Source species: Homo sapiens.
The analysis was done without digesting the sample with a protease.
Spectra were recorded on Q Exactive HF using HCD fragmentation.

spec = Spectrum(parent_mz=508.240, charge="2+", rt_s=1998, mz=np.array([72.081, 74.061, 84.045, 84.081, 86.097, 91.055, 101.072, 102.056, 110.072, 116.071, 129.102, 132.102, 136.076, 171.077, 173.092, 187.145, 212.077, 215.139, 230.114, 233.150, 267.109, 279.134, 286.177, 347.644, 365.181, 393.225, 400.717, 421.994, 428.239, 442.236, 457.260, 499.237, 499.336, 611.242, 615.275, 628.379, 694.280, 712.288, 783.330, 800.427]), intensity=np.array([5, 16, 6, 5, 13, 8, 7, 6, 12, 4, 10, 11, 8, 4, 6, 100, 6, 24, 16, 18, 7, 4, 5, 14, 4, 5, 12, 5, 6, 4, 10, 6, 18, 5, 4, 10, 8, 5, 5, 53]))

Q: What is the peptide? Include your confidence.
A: HEESQTATL
Match probability: 0.99

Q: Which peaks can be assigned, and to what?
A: y2-H2O at 215.139, y2 at 233.150, imm. T at 74.061, b6-H2O++ at 347.644, imm. L/I at 86.097, imm. H at 110.072, y1 at 132.102, b6-H2O at 694.280, imm. Q at 101.072, b2 at 267.109, precursor-H2O++ at 499.237, imm. E-H2O at 84.045, imm. E at 102.056, y3-H2O at 286.177, b7 at 783.330, b5 at 611.242, b6 at 712.288

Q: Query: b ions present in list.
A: b2, b5, b6 and b7.